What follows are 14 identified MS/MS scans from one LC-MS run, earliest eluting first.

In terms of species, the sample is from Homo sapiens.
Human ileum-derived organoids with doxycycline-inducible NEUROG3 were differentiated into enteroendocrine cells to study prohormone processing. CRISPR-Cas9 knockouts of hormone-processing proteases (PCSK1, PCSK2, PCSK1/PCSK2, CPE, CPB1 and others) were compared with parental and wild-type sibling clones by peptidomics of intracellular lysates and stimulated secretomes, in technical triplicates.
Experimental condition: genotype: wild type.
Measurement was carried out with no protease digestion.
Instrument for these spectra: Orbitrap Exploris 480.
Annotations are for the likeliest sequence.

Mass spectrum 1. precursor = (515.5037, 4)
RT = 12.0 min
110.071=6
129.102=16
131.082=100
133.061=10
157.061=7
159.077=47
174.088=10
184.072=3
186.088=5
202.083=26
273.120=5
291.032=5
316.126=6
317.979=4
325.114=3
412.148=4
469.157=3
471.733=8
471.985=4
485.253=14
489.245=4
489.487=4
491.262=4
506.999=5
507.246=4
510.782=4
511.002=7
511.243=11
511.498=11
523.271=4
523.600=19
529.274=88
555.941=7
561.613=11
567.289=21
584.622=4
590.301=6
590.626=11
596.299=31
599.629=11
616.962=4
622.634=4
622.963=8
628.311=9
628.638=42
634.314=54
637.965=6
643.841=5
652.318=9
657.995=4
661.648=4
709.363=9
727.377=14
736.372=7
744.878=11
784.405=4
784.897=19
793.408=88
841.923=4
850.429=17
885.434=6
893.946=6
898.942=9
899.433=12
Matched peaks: y2++ = 131.08 | y1+ = 133.06 | b2+ = 159.08 | int(NS-CO) = 174.09 | int(NS-H2O) = 184.07 | int(AN) = 186.09 | int(NS) = 202.08 | b3+ = 273.12 | int(NSN) = 316.13 | p-H2O++++ = 511.00 | p-NH3++++ = 511.24 | p-NH3++++ M+1 = 511.50 | y14+++ = 529.27 | y15+++ = 567.29 | y16+++ = 596.30 | y17+++ = 634.31 | y11++ = 643.84 | y18+++ = 658.00 | y12++ = 709.36 | y13-NH3++ = 736.37 | y13++ = 744.88 | y14-H2O++ = 784.41 | y14-NH3++ = 784.90 | y14++ = 793.41 | y15-NH3++ = 841.92 | y15++ = 850.43 | y16-NH3++ = 885.43 | y16++ = 893.95
ID: SANSNPAMAPRERKAGC[Carbamidomethyl]KN (0.99)
Error: +0.5 ppm; Intensity explained: 68%; Bonds covered: 10 of 18; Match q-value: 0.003

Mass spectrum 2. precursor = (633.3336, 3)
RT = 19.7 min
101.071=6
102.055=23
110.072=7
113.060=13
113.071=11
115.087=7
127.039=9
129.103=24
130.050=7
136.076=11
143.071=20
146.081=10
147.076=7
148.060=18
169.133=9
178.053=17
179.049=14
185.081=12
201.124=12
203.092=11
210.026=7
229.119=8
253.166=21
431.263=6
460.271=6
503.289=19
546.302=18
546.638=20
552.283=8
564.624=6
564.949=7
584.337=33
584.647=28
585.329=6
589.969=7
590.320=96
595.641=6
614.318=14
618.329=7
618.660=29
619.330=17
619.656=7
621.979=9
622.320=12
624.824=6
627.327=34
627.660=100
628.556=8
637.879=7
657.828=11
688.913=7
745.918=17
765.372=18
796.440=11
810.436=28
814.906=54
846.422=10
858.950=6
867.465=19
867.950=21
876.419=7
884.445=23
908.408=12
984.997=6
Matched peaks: imm(E) = 102.06 | y1-H2O+ = 130.05 | y1+ = 148.06 | b2-NH3+ = 253.17 | b9-NH3++ = 503.29 | y9++ = 552.28 | y15+++ = 595.64 | p-H2O+++ = 627.33 | p-NH3+++ = 627.66 | b11-NH3++ = 637.88 | y11++ = 657.83 | b13-NH3++ = 745.92 | y13++ = 765.37 | b14-NH3++ = 810.44 | y14++ = 814.91 | b15-NH3++ = 867.47 | y7+ = 876.42 | y15-NH3++ = 884.45
ID: IRVTNPNARLRSEENE (0.90)
Error: +1.3 ppm; Intensity explained: 40%; Bonds covered: 7 of 15; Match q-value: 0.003

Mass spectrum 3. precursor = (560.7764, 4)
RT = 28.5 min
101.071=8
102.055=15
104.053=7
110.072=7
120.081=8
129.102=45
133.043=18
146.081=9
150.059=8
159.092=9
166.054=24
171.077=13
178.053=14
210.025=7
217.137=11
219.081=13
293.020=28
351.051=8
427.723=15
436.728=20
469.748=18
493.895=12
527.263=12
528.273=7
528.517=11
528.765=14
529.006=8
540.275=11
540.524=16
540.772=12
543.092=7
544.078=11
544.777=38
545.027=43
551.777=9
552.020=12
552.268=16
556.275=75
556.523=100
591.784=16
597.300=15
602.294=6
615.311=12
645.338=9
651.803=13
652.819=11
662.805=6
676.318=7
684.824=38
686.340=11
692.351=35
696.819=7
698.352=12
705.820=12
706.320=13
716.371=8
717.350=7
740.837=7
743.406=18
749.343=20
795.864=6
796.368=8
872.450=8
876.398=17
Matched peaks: a1+ = 102.06 | imm(M) = 104.05 | imm(W) = 159.09 | y1+ = 166.05 | b7-H2O++ = 427.72 | b7++ = 436.73 | y7++ = 469.75 | y8++ = 527.26 | y16++++ = 528.52 | y16++++ M+1 = 528.77 | p-CH4SO++++ = 544.78 | p-CH4SO++++ M+1 = 545.03 | p-H2O++++ = 556.28 | p-NH3++++ = 556.52 | y9++ = 591.78 | b5-H2O+ = 597.30 | b5+ = 615.31 | b10++ = 651.80 | y10++ = 684.82 | b16+++ = 692.35 | y11-CH4SO++ = 717.35 | y11-NH3++ = 740.84 | b6+ = 743.41 | y11++ = 749.34 | b7+ = 872.45
ID: EERLSKEWEDSKRWSKM[Oxidation] (0.99)
Error: +3.3 ppm; Intensity explained: 57%; Bonds covered: 8 of 16; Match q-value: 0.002

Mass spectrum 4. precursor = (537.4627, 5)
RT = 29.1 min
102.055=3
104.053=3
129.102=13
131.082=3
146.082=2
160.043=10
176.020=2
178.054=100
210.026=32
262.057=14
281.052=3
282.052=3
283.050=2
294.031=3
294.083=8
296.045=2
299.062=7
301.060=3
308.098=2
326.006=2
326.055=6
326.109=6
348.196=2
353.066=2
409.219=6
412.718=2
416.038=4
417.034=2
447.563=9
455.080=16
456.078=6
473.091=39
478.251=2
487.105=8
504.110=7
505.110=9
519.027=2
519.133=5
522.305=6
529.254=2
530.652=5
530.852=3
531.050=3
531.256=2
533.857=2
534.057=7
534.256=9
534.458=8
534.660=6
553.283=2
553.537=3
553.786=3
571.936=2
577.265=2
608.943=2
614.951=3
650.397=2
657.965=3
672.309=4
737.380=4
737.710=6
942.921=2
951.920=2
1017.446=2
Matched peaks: imm(E) = 102.06 | imm(M) = 104.05 | b6-NH3++ = 348.20 | y3+ = 409.22 | b7-NH3++ = 412.72 | y11+++ = 447.56 | y8++ = 478.25 | y4+ = 522.31 | p-H2O^5 = 533.86 | p-NH3^5 = 534.06 | p-NH3^5 M+1 = 534.26 | p-NH3^5 M+2 = 534.46 | p-NH3^5 M+3 = 534.66 | y14+++ = 571.94 | y15+++ = 614.95 | y5+ = 650.40 | y16+++ = 657.97 | b11++ = 672.31 | b16-H2O++ = 942.92 | b16++ = 951.92 | b17++ = 1017.45
ID: KRLEGQEEEEDNRDSSMKLSFR (0.90)
Error: +3.9 ppm; Intensity explained: 19%; Bonds covered: 9 of 21; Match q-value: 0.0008

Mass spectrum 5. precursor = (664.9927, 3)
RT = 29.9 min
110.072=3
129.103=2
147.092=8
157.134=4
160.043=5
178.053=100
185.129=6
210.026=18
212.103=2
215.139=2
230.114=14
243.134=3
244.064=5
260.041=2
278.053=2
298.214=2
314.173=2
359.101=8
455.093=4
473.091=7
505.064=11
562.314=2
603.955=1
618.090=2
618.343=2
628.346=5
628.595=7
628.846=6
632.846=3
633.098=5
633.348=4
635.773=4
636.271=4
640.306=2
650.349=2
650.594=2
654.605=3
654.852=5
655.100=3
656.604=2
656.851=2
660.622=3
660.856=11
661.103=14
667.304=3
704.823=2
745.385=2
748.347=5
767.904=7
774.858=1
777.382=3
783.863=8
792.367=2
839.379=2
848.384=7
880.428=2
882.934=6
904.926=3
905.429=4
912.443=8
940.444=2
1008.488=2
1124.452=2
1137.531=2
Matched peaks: imm(H) = 110.07 | a2+ = 157.13 | b2+ = 185.13 | b3+ = 298.21 | y12++ = 640.31 | y6+ = 667.30 | y13++ = 704.82 | y14++ = 748.35 | y15-H2O++ = 774.86 | y15++ = 783.86 | y16-H2O++ = 839.38 | y16++ = 848.38 | y8+ = 880.43 | y17++ = 904.93 | y17++ M+1 = 905.43 | y18++ = 940.44 | y9+ = 1008.49 | y10+ = 1137.53
ID: LAIEASEAAEQGRPPEHTS (0.99)
Error: +0.7 ppm; Intensity explained: 16%; Bonds covered: 11 of 18; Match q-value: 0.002

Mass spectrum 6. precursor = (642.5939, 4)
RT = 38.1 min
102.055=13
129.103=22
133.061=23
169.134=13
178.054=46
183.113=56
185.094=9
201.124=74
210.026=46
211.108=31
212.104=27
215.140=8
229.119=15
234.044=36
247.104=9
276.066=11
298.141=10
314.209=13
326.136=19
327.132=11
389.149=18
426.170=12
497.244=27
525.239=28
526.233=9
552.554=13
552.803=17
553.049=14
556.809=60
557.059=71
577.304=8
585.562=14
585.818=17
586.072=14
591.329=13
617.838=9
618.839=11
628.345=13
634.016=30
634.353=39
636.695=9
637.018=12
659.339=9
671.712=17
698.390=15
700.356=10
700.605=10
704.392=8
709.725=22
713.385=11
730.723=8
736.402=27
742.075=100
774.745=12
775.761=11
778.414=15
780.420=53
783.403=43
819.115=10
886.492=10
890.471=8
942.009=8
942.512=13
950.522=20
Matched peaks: a1+ = 102.06 | y1+ = 133.06 | a2+ = 201.12 | b2-H2O+ = 211.11 | b2+ = 229.12 | y2+ = 247.10 | b3-H2O+ = 326.14 | int(DPN) = 327.13 | y19++++ = 556.81 | y19++++ M+1 = 557.06 | y20++++ = 585.56 | y15+++ = 591.33 | y16+++ = 634.02 | y16+++ M+1 = 634.35 | y17+++ = 671.71 | y18+++ = 709.73 | y19+++ = 742.08 | y20+++ = 780.42 | y15++ = 886.49 | y16-NH3++ = 942.01 | y16-NH3++ M+1 = 942.51 | y16++ = 950.52
ID: EVDPNIQAVRTQEKEQIKTLNN (0.90)
Error: +4.4 ppm; Intensity explained: 48%; Bonds covered: 8 of 21; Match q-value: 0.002

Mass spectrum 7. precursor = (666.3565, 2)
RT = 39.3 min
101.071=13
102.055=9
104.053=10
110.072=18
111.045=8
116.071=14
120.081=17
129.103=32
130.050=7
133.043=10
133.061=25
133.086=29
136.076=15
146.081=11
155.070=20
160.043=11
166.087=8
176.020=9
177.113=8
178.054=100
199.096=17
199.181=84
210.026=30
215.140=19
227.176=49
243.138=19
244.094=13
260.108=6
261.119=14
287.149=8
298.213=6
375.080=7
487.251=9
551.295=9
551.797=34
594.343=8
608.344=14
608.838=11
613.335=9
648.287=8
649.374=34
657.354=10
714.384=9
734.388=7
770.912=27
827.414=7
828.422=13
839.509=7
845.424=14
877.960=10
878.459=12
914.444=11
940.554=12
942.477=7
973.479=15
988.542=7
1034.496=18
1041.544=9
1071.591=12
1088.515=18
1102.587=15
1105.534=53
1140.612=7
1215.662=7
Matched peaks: imm(Q) = 101.07 | imm(E) = 102.06 | imm(M) = 104.05 | y1+ = 133.06 | a2+ = 199.18 | b2+ = 227.18 | y2-NH3+ = 244.09 | y2+ = 261.12 | b3+ = 298.21 | p-H2O++ = 657.35 | y6+ = 734.39 | b8+ = 839.51 | y7-H2O+ = 845.42 | b9+ = 940.55 | y9+ = 1034.50 | b10+ = 1071.59 | y10-NH3+ = 1088.52 | y10+ = 1105.53
ID: LLAGNEKLTMQN (0.99)
Error: +5.2 ppm; Intensity explained: 35%; Bonds covered: 7 of 11; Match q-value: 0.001

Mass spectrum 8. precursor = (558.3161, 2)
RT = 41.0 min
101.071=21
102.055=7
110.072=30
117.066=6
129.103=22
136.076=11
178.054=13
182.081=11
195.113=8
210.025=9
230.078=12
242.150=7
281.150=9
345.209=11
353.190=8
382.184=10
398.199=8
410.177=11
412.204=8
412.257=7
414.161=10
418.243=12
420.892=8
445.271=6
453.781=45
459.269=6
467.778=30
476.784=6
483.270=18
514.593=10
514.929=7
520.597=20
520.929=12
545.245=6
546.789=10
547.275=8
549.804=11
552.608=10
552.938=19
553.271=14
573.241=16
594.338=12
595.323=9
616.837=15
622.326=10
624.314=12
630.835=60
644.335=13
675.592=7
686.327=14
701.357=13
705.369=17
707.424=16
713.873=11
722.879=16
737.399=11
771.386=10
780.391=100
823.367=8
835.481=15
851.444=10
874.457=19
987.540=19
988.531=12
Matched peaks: imm(Q) = 101.07 | imm(Y) = 136.08 | y1+ = 182.08 | y2+ = 281.15 | b6-H2O++ = 345.21 | b7++ = 418.24 | b8-NH3++ = 459.27 | b8++ = 467.78 | p-NH3++ = 549.80 | b5+ = 594.34 | b6+ = 707.42 | b7+ = 835.48
ID: [Gln->pyro-Glu]-QRTPKIQVY (0.95)
Error: +3.7 ppm; Intensity explained: 18%; Bonds covered: 4 of 8; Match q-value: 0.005

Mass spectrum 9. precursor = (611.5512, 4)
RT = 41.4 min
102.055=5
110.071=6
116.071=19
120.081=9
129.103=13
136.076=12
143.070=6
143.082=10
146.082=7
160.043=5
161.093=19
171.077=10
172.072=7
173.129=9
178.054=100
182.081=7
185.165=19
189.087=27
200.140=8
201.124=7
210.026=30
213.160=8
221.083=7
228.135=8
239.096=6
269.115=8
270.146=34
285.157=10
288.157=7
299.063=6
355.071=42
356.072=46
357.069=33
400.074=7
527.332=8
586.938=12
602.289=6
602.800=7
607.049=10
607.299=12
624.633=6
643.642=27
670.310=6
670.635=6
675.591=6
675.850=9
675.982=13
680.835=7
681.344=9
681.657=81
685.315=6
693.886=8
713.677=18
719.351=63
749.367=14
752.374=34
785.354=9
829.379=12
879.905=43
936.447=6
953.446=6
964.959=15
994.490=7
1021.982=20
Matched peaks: imm(H) = 110.07 | a2+ = 161.09 | b2-H2O+ = 171.08 | int(NG) = 172.07 | int(TV-CO) = 173.13 | int(VI-CO) = 185.17 | b2+ = 189.09 | int(IN-CO) = 200.14 | int(TV) = 201.12 | int(VI) = 213.16 | int(IN) = 228.14 | b3-H2O+ = 270.15 | int(ING) = 285.16 | b3+ = 288.16 | y14+++ = 586.94 | p-H2O++++ = 607.05 | p-NH3++++ = 607.30 | y15+++ = 624.63 | y16+++ = 643.64 | b12-NH3++ = 670.31 | y11++ = 680.84 | y17+++ = 681.66 | y18+++ = 719.35 | y12++ = 749.37 | y19+++ = 752.37 | y13++ = 829.38 | y14++ = 879.91 | y15++ = 936.45 | y16++ = 964.96 | y17++ = 1021.98
ID: STVINGITC[Carbamidomethyl]HC[Carbamidomethyl]INGRLSC[Carbamidomethyl]PQR (0.90)
Error: +3.2 ppm; Intensity explained: 52%; Bonds covered: 9 of 20; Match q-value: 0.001

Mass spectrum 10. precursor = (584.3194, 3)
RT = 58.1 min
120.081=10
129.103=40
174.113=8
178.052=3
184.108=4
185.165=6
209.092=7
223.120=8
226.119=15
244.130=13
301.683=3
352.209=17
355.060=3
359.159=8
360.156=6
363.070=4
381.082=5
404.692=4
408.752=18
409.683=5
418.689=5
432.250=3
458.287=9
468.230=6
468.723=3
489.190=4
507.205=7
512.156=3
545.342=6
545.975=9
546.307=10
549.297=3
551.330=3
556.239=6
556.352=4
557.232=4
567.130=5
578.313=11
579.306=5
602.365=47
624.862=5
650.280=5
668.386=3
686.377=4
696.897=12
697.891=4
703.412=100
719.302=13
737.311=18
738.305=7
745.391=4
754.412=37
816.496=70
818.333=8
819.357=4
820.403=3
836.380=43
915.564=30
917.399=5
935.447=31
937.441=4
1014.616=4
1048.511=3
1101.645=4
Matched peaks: imm(F) = 120.08 | b2-H2O+ = 226.12 | b2+ = 244.13 | y5++ = 301.68 | y6++ = 352.21 | b3+ = 359.16 | b7-H2O++ = 360.16 | y7++ = 408.75 | b8-H2O++ = 409.68 | b8++ = 418.69 | y8++ = 458.29 | b9++ = 468.23 | y4+ = 545.34 | y15+++ = 545.98 | y15+++ M+1 = 546.31 | y10++ = 551.33 | p-H2O+++ = 578.31 | y5+ = 602.37 | b6+ = 650.28 | y12++ = 668.39 | y6-NH3+ = 686.38 | y13++ = 696.90 | y6+ = 703.41 | b7-H2O+ = 719.30 | b7+ = 737.31 | y14++ = 754.41 | y7+ = 816.50 | b8-NH3+ = 819.36 | b8+ = 836.38 | y8+ = 915.56 | b9+ = 935.45
ID: DKDGSFSVVITGLRKE (0.98)
Error: +5.9 ppm; Intensity explained: 75%; Bonds covered: 11 of 15; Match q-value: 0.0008

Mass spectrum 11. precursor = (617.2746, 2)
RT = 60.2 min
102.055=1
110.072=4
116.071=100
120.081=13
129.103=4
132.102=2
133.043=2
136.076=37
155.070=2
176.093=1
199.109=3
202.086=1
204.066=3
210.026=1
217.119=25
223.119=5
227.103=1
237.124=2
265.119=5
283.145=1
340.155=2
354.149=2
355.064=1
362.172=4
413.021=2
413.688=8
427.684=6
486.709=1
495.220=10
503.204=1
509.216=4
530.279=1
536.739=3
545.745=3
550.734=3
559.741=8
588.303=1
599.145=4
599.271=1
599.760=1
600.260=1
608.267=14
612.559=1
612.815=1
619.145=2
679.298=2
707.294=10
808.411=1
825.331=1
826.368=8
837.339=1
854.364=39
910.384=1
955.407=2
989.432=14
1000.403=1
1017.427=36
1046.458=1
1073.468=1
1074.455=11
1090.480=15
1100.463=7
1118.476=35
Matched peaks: imm(E) = 102.06 | y1+ = 116.07 | imm(F) = 120.08 | a1+ = 133.04 | imm(Y) = 136.08 | y2-H2O+ = 199.11 | y2+ = 217.12 | int(YT-CO) = 237.12 | int(YT) = 265.12 | b6++ = 354.15 | y3-H2O+ = 362.17 | b7++ = 427.68 | b4+ = 503.20 | b8++ = 509.22 | b9-H2O++ = 550.73 | b9++ = 559.74 | p-H2O++ = 608.27 | a6+ = 679.30 | b6+ = 707.29 | a7+ = 826.37 | b7-NH3+ = 837.34 | b7+ = 854.36 | a8+ = 989.43 | b8-NH3+ = 1000.40 | b8+ = 1017.43 | a9+ = 1090.48 | b9-H2O+ = 1100.46 | b9+ = 1118.48
ID: C[Carbamidomethyl]GERGFFYTP (0.99)
Error: +5.0 ppm; Intensity explained: 81%; Bonds covered: 5 of 9; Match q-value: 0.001

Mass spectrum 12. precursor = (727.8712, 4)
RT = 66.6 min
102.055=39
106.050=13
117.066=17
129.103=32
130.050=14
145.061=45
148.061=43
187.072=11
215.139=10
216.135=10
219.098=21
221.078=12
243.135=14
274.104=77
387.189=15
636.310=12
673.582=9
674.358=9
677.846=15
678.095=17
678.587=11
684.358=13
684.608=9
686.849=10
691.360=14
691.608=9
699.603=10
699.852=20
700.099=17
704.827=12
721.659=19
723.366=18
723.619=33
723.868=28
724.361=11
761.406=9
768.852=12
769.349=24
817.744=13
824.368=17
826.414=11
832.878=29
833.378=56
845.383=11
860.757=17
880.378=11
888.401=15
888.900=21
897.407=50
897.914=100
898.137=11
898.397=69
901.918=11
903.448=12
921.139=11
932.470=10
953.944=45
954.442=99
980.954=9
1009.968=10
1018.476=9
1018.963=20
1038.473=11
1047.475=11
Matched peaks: imm(E) = 102.06 | y1-H2O+ = 130.05 | y1+ = 148.06 | y2+ = 219.10 | b6++ = 387.19 | b15+++ = 636.31 | y17+++ = 674.36 | y22++++ = 677.85 | y22++++ M+1 = 678.10 | y23++++ = 699.60 | y23++++ M+1 = 699.85 | y23++++ M+2 = 700.10 | b11++ = 723.37 | p-NH3++++ = 723.62 | y13-NH3++ = 723.87 | y7+ = 761.41 | y20+++ = 817.74 | y21+++ = 860.76 | b7+ = 888.40 | y15++ = 903.45 | b23+++ = 921.14 | y23+++ = 932.47 | b15++ = 953.94 | b15++ M+1 = 954.44
ID: LSKEWEDSKRWSKMDQLAKELTAE (0.90)
Error: +4.1 ppm; Intensity explained: 39%; Bonds covered: 12 of 23; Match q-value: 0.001

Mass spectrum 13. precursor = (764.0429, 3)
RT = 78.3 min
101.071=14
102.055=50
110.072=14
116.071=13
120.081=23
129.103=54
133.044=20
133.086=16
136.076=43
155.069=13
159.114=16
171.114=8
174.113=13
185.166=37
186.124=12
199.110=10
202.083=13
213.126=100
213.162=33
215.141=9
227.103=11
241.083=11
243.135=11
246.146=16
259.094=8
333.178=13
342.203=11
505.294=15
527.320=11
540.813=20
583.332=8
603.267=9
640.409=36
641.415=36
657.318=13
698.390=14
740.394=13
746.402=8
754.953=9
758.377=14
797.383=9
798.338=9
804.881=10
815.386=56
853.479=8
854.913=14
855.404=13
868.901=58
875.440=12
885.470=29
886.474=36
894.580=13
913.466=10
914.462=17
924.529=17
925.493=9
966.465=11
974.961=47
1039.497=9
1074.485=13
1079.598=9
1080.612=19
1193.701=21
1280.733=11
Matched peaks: imm(Q) = 101.07 | imm(E) = 102.06 | y1+ = 116.07 | imm(F) = 120.08 | imm(C(cam)) = 133.04 | imm(Y) = 136.08 | a2+ = 185.17 | int(EP-CO) = 199.11 | y2+ = 213.13 | b2+ = 213.16 | int(EP) = 227.10 | b3+ = 342.20 | y5+ = 657.32 | b7+ = 740.39 | p-NH3+++ = 758.38 | y7-H2O+ = 797.38 | y7+ = 815.39 | b8+ = 853.48 | y15-H2O++ = 868.90 | y8+ = 914.46 | b9+ = 924.53 | b17-H2O++ = 966.47 | y17++ = 974.96 | b18++ = 1039.50 | y9+ = 1074.49
ID: VLEPPGFLAYEC[Carbamidomethyl]VGTC[Carbamidomethyl]RQPP (0.99)
Error: +6.4 ppm; Intensity explained: 52%; Bonds covered: 11 of 19; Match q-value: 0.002
Probable second peptide in the scan: LEGKVLPGVDALSNI/2 at m/z 762.94, with b2+ = 243.14 | y2+ = 246.15 | y3+ = 333.18 | b5+ = 527.32 | b6+ = 640.41 | y9+ = 885.47

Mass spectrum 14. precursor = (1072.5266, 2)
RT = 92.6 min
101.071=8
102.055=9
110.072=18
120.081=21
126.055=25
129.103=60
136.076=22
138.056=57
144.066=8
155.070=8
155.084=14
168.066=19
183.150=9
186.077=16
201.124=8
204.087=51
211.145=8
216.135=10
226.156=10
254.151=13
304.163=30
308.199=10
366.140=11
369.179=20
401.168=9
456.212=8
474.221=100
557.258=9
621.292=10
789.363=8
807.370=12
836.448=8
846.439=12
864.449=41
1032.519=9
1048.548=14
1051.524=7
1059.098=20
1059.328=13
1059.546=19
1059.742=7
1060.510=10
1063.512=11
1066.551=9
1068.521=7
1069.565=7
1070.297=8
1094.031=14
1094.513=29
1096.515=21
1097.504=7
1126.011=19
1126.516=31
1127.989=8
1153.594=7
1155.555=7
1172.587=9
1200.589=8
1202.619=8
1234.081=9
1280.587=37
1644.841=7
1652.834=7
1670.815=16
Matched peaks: imm(F) = 120.08 | a2+ = 201.12 | int(VGP) = 254.15 | int(PPI) = 308.20 | int(DVGP) = 369.18 | b4+ = 401.17 | y5-H2O+ = 456.21 | y5+ = 474.22 | b6+ = 557.26 | y6+ = 621.29 | b9-H2O+ = 846.44 | b9+ = 864.45 | b11+ = 1048.55 | p-H2O++ = 1063.51 | y11+ = 1096.52 | b13+ = 1202.62 | y13+ = 1280.59 | b17+ = 1670.82
ID: DLGDVGPPIPSPGFSSFPGVDS (0.90)
Error: +12.9 ppm; Intensity explained: 34%; Bonds covered: 7 of 21; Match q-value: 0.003